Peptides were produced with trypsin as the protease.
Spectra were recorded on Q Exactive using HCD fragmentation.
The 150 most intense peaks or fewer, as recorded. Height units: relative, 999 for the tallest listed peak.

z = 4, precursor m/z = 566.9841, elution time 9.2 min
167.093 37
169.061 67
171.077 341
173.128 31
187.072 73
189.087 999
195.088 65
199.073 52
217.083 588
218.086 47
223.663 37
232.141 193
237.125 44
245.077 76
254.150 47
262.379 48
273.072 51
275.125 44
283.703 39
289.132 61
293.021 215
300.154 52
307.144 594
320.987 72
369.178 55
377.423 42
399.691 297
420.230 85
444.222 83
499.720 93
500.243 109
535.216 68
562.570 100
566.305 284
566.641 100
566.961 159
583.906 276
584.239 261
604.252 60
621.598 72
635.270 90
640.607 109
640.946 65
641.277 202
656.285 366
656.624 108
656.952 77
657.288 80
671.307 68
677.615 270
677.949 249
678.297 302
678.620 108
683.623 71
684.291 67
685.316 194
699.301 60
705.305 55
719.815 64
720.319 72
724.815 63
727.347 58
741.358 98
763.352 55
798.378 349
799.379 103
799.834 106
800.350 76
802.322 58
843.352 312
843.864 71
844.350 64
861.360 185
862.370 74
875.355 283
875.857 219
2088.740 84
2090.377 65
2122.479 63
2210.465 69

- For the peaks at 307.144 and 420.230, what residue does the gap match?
  The separation is 113.086, consistent with leucine or isoleucine (L/I) at residue mass 113.084.

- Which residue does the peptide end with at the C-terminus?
  Lysine, i.e. K.

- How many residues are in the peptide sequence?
  19 residues in total.

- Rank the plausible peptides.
  SEEGLSC[Carbamidomethyl]M[Oxidation]NKDHGC[Carbamidomethyl]SHIC[Carbamidomethyl]K - very strong

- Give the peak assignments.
  m/z 307.14: y2
m/z 420.23: y3
m/z 861.36: y7
m/z 499.72: y8++
m/z 678.30: y11++
m/z 875.36: y14++
m/z 583.91: y14+++
m/z 621.60: y15+++
m/z 640.61: y16+++
m/z 683.62: y17+++
m/z 217.08: b2
m/z 289.13: y2-H2O
m/z 843.35: y7-H2O
m/z 199.07: b2-H2O
m/z 189.09: a2
m/z 167.09: int. HG-CO
m/z 169.06: int. EG-H2O
m/z 187.07: int. EG
m/z 195.09: int. HG
m/z 300.15: int. EGL
m/z 218.09: b2 13C
m/z 584.24: y14+++ 13C
m/z 640.95: y16+++ 13C
m/z 844.35: y7-H2O 13C
m/z 862.37: y7 13C
m/z 875.86: y14++ 13C

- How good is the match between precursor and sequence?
  The mass error is -0.2 ppm, as the calculated m/z is 566.9842.

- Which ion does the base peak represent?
  The peak at m/z 189.087 is assigned to a2, which represents the first 2 residues (SE), charge 1+, minus CO.

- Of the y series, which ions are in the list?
  y2, y3, y7, y8, y11, y14, y15, y16 and y17.